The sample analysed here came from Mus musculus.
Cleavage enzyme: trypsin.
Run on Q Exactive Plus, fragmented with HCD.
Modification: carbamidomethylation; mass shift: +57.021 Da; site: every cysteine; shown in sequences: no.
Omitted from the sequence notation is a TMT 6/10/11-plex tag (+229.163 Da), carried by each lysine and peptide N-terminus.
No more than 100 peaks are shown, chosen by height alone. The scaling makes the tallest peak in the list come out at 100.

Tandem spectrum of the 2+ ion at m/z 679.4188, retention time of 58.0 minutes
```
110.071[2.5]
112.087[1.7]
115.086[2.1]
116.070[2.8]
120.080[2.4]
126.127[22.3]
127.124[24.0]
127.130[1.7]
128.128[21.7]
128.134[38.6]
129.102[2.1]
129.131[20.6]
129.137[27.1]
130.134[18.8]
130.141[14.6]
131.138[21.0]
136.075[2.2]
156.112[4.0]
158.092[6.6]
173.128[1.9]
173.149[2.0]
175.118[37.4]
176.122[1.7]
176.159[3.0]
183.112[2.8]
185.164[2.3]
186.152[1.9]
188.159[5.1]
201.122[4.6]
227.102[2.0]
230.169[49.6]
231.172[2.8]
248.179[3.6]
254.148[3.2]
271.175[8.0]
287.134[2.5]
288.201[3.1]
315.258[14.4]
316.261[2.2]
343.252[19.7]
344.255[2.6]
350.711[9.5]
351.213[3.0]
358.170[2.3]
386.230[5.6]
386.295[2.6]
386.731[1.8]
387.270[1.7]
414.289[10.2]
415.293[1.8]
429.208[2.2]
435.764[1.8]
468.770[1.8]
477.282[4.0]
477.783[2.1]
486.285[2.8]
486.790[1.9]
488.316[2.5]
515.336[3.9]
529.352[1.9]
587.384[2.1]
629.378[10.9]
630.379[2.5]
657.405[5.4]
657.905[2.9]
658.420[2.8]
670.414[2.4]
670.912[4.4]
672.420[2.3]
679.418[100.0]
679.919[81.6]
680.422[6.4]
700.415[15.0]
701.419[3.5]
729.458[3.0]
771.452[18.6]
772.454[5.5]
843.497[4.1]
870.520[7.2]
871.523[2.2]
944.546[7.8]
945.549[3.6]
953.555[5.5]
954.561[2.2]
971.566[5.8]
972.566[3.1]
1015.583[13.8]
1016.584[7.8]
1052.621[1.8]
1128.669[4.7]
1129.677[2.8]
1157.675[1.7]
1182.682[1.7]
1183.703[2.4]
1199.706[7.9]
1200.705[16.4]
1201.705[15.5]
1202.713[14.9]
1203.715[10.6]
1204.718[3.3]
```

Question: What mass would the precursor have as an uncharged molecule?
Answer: 1356.823 Da, where the mass equals 2 times (m/z − 1.00728).

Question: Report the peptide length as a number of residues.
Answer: It has 11 residues.

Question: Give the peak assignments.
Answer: imm. R-NH3 112.087 | reporter 126.127 | reporter 127.124 | reporter 127.130 | reporter 128.128 | reporter 128.134 | reporter 129.131 | reporter 129.137 | reporter 130.134 | reporter 130.141 | reporter 131.138 | y1-NH3 158.092 | VT-CO internal 173.128 | y1 175.118 | y1 M+1 176.122 | VT-H2O internal 183.112 | VT internal 201.122 | tag ion 230.169 | tag ion M+1 231.172 | y2-NH3 271.175 | ATN internal 287.134 | y2 288.201 | a1 315.258 | a1 M+1 316.261 | b1 343.252 | b1 M+1 344.255 | ATNA internal 358.170 | a2 386.295 | y3 387.270 | b2 414.289 | b2 M+1 415.293 | y4 488.316 | b3 515.336 | y5 587.384 | b4 629.378 | b4 M+1 630.379 | y6 658.420 | prec-H2O^2 670.414 | a5 672.420 | prec^2 679.418 | prec^2 M+1 679.919 | prec^2 M+2 680.422 | b5 700.415 | b5 M+1 701.419 | y7 729.458 | b6 771.452 | b6 M+1 772.454 | y8 843.497 | b7 870.520 | b7 M+1 871.523 | y9 944.546 | y9 M+1 945.549 | b8-H2O 953.555 | b8-H2O M+1 954.561 | b8 971.566 | b8 M+1 972.566 | y10 1015.583 | y10 M+1 1016.584 | b9-H2O 1052.621

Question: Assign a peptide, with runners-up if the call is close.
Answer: {"LATNAAVTVLR": "99%"}